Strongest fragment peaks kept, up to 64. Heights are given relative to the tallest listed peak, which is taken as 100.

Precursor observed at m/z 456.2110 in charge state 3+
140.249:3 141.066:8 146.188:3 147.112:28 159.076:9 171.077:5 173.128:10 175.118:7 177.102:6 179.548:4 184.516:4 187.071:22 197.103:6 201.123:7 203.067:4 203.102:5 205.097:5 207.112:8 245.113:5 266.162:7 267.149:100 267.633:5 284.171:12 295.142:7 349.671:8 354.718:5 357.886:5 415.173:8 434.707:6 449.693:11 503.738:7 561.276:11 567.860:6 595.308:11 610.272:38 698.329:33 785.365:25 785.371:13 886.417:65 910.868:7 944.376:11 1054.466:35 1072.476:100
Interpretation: FFGETSHNYHK
Probability correct: 0.99
Mods: none
Theoretical neutral mass: 1365.6102 Da
Precursor mass error: +0.7 ppm
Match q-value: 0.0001
Protein match: Matrin-3 (MATR3, P43243)
Residues: 235-245
Organism: Homo sapiens
Peptide ends: one end was not made by the enzyme
Residues the ladder does not order: G3-E4, N8-Y9
Fragment ions: 147.112: y1; 159.076: internal GE-CO; 177.102: internal FG-CO; 187.071: internal GE; 205.097: internal FG; 266.162: y2-H2O; 267.149: a2; 284.171: y2; 295.142: b2; 349.671: y5²⁺; 415.173: internal HNY; 434.707: y7-H2O²⁺; 561.276: y4; 610.272: y10²⁺; 698.329: y5; 785.371: y6; 886.417: y7; 1054.466: y9-H2O; 1072.476: y9

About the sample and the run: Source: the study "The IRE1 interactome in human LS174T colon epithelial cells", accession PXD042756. The sample under study is from Homo sapiens. The sample: strain: LS174T; material: colon epithelial cell line. enzyme=trypsin. Acquired on Q Exactive. Processing: isotope clusters collapsed and converted to charge 1; other peaks left as measured.